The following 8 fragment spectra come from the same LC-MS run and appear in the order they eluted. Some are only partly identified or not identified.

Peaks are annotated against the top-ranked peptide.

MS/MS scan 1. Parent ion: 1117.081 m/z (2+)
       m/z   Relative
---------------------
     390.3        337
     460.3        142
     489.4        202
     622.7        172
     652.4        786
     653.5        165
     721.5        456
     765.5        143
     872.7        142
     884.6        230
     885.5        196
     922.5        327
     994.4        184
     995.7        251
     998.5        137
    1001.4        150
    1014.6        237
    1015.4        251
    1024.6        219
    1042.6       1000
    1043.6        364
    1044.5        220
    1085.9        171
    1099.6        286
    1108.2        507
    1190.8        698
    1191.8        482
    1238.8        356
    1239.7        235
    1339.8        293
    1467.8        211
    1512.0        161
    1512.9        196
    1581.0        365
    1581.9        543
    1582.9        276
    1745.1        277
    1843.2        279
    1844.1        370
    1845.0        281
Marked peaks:
y4	390.3
y5	489.4
y6	652.4
y6 13C	653.5
b6	721.5
y7	765.5
b15++	872.7
b7	884.6
y9	994.4
a9	1014.6
b18++	1015.4
b9-H2O	1024.6
b9	1042.6
b9 13C	1043.6
y11	1190.8
y11 13C	1191.8
b11	1238.8
b11 13C	1239.7
b12	1339.8
b13	1467.8
y14	1512.0
b14	1581.0
b16	1843.2
b16 13C	1844.1
Top candidate: RHEQVAYGTPVTQIYVGEGK isolated at M+1
Confidence in the match: secure
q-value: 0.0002

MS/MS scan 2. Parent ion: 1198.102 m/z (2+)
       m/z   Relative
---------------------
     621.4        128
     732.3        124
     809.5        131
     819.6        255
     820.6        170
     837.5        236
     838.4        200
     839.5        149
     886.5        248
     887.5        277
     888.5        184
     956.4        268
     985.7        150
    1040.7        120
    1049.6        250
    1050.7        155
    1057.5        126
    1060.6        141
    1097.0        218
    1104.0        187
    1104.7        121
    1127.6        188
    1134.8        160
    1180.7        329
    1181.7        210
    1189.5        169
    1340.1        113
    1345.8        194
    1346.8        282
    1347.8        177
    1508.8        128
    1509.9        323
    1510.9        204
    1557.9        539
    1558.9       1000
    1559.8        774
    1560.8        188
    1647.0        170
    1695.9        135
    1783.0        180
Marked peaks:
y6	621.4
y7-NH3	732.3
a8	809.5
b8-H2O	819.6
b8-H2O 13C	820.6
b8	837.5
y8	886.5
b17++	887.5
y9	985.7
b10	1049.6
b10 13C	1050.7
y21++	1104.0
y11	1127.6
y13	1345.8
b15	1508.8
y15	1557.9
Top candidate: TSPLTLSHPDFAAAVHQC(cam)TGVGK isolated at M+1
Confidence in the match: probable
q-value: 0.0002

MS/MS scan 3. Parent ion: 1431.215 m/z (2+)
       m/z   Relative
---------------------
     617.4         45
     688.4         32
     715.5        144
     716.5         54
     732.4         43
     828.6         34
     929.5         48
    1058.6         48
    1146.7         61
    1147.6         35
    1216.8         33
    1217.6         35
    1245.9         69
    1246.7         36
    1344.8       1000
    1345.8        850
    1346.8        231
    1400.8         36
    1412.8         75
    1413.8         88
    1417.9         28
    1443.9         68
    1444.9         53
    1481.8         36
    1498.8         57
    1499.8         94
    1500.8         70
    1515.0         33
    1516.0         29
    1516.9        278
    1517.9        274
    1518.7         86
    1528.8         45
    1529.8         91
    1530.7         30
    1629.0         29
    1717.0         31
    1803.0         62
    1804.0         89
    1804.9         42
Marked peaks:
y7	715.5
y7 13C	716.5
y8	828.6
y9	929.5
b10	1058.6
y22++	1146.7
y24++	1245.9
y13	1344.8
y13 13C	1345.8
b14-NH3	1400.8
b14	1417.9
y14	1443.9
y14 13C	1444.9
b15-H2O	1498.8
b15-NH3	1499.8
b15-NH3 13C	1500.8
y15	1515.0
y15 13C	1516.0
b15	1516.9
b15 13C	1517.9
y16	1629.0
y18	1803.0
Top candidate: AAEVPTQDFVSSNAVPC(cam)GTTIGPLTATR isolated at M+1
Confidence in the match: probable
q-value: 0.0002

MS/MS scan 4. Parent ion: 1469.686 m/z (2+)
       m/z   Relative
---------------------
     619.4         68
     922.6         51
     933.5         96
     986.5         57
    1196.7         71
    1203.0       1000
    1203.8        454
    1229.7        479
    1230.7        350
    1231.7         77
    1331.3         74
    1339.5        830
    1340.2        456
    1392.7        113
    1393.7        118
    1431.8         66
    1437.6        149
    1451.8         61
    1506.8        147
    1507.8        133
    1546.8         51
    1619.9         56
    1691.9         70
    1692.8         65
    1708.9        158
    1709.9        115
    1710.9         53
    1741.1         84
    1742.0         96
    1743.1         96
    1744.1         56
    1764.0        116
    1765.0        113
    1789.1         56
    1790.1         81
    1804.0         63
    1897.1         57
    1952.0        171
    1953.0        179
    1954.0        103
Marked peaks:
y6	619.4
y8	933.5
b9	986.5
y11	1229.7
y11 13C	1230.7
b12	1231.7
y25++	1339.5
y12	1392.7
y12 13C	1393.7
b14	1431.8
y13	1506.8
y13 13C	1507.8
y14	1619.9
b16-NH3	1691.9
b16-NH3 13C	1692.8
b16	1708.9
b16 13C	1709.9
y16	1764.0
y16 13C	1765.0
b17-NH3	1789.1
y18	1952.0
y18 13C	1953.0
Top candidate: LM(ox)PGQGC(cam)ILGMGSINYPAQWQGGSDQR isolated at M+1
Confidence in the match: favoured
Runners-up: LM(ox)PGQGC(cam)ILGMGSIN(deam)YPAQWQGGSDQR [outside chance]
Protein's organism: Cutibacterium granulosum

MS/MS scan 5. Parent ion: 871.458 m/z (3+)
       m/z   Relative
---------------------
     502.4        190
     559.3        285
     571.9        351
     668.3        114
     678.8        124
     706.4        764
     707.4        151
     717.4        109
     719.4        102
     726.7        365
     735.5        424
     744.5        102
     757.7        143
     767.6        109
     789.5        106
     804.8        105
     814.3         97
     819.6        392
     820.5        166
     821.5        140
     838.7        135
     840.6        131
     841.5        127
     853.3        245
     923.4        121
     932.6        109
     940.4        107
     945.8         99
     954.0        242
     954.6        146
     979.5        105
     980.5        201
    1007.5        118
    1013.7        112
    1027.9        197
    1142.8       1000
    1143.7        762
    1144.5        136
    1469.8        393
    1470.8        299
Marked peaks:
y5	559.3
y10++	571.9
y6	706.4
b16-H2O++	726.7
b16++	735.5
y7	819.6
y7 13C	820.5
b18++	840.6
y8	932.6
b20++	954.0
y10	1142.8
y10 13C	1143.7
b16	1469.8
b16 13C	1470.8
Top candidate: GTTAHGMAGSLLTDGVPLLIFPEGTR isolated at M+1
Confidence in the match: probable
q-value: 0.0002; Protein's organism: Cutibacterium granulosum

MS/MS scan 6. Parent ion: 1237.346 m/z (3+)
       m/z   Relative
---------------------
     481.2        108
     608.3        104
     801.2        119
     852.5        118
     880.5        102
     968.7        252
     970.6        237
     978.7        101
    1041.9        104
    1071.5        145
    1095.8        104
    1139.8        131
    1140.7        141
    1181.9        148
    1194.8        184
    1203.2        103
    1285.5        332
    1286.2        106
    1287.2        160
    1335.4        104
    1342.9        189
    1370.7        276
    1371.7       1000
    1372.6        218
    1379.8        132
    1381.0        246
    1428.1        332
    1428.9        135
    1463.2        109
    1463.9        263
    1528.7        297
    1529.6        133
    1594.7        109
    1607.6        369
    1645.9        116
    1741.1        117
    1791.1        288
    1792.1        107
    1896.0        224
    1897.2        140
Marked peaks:
y15++	801.2
b10	968.7
y22++ or b24-H2O++	1095.8
b12	1139.8
y26++	1285.5
y27++	1342.9
y13-H2O	1370.7
y28++	1371.7
y29++	1428.1
y30++	1463.2
y31++	1528.7
b18-H2O	1645.9
Top candidate: LVVGQGVMAIGNPLGLSGSVTTGVISALN(deam)RPVTTSGER isolated at M+1
Confidence in the match: uncertain

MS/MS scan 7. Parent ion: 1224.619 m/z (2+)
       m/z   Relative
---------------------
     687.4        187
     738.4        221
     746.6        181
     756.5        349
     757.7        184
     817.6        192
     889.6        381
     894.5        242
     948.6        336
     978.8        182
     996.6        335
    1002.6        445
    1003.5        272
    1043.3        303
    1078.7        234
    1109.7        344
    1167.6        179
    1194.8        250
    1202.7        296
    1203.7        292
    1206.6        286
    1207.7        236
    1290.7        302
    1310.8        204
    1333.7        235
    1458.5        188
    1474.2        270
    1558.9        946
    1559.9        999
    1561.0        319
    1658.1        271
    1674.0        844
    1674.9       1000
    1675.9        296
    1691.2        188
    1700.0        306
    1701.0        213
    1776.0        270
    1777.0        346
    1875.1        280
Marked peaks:
y6	746.6
b7-H2O	756.5
y7	817.6
b8	889.6
y9	1002.6
y9 13C	1003.5
y19++	1043.3
y11	1202.7
y12	1333.7
y14	1559.9
y14 13C	1561.0
y15	1674.9
y15 13C	1675.9
y17	1875.1
Top candidate: FDTPITVDPQ(deam)MTVGQAMNLLQK
Confidence in the match: uncertain
Runners-up: FDTPITVDPQMTVGQAMNLLQK isolated at M+1 [uncertain]

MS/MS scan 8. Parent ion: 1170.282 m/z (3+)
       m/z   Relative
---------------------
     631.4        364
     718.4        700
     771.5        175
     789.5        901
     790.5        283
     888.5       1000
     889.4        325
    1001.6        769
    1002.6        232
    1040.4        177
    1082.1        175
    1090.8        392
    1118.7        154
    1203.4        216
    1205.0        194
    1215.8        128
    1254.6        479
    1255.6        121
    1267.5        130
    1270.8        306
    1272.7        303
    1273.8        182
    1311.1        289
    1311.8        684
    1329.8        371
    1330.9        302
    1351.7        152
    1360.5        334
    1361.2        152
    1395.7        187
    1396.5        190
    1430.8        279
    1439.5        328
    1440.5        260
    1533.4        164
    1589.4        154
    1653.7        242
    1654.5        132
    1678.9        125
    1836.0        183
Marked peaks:
y7	631.4
y8	718.4
y9-H2O	771.5
y9	789.5
y9 13C	790.5
y10	888.5
y10 13C	889.4
y11	1001.6
y11 13C	1002.6
b22++	1118.7
b24++	1205.0
y13	1215.8
b25++	1254.6
y14	1272.7
y14 13C	1273.8
b26++	1311.1
y15-H2O	1311.8
y15	1329.8
y15 13C	1330.9
b27++	1360.5
b28++	1395.7
y16	1430.8
b29++	1439.5
b18	1836.0
Top candidate: VVVPTTEAMHTLGEVLASELTGGDVIVASGELGAGK isolated at M+1
Confidence in the match: probable
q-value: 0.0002; Protein's organism: Cutibacterium granulosum

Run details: Organism(s): Cutibacterium granulosum DSM 20700. Digestion was done with trypsin. Instrument = Orbitrap Fusion Lumos; fragmentation = CID. Expect fragment mass errors of up to 0.5 m/z.